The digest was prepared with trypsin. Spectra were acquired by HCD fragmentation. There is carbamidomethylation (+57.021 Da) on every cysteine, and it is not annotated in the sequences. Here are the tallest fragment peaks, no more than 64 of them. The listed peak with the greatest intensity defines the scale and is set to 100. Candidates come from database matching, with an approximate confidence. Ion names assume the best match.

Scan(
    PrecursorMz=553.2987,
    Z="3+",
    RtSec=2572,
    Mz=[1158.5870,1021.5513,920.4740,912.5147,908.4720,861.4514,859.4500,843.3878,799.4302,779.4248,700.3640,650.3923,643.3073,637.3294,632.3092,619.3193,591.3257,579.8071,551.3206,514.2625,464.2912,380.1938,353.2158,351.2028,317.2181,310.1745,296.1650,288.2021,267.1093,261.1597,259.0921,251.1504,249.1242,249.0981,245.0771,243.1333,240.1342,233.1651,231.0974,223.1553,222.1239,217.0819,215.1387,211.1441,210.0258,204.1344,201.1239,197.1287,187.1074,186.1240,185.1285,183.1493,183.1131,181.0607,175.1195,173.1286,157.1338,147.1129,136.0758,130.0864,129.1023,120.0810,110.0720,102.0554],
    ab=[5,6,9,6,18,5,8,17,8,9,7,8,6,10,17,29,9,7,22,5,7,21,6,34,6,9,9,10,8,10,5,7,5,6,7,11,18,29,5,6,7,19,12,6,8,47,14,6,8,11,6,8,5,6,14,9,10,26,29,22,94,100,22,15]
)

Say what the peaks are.
y1 147.1129
y2 204.1344
y3 351.2028
y4 464.2912
y5 551.3206
y6 650.3923
y7 779.4248
y8 908.4720
y9 1021.5513
y10(2+) 579.8071
b5 637.3294
y1-H2O 129.1023
y1-NH3 130.0864
y2-H2O 186.1240
y2-NH3 187.1074
b2-H2O 240.1342
b3-H2O 353.2158
b5-H2O 619.3193
b7-H2O 861.4514
a1 102.0554
SL-CO internal 173.1286
SL-H2O internal 183.1131
SL internal 201.1239
LE-CO internal 215.1387
HI-CO internal 223.1553
EE-CO internal 231.0974
LF-CO internal 233.1651
LE internal 243.1333
EH-H2O internal 249.0981
HI internal 251.1504
EE internal 259.0921
LF internal 261.1597
EH internal 267.1093
LEH internal 380.1938
imm. H 110.0720
imm. F 120.0810

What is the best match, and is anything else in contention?
EKLEHIEEVSLFGK - almost certain, 99%

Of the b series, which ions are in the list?
b5.

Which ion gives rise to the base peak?
The peak at m/z 120.0810 is imm. F: the immonium ion of phenylalanine.

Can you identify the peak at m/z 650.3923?
m/z 650.3923 is due to y6, that is, the last 6 residues (VSLFGK), charge 1+.